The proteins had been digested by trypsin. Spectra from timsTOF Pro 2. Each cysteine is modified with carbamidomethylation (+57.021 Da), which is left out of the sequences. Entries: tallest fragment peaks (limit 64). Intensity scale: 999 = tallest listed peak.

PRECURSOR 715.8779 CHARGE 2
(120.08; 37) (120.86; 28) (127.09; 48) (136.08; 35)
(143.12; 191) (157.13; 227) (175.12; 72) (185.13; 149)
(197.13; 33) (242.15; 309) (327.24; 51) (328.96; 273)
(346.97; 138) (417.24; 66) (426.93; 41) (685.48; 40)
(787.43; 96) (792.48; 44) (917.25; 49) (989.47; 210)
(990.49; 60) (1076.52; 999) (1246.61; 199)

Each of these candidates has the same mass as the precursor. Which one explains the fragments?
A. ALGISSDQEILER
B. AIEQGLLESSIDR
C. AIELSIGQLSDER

It's A: ALGISSDQEILER. Matched fragment ions of the b and y series: 8 for A, 3 for B and 3 for C.

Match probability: 99%
Peak identities:
175.12 y1
417.24 y3
787.43 y6
989.47 y8
1076.52 y9
1246.61 y11
185.13 b2
242.15 b3
157.13 a2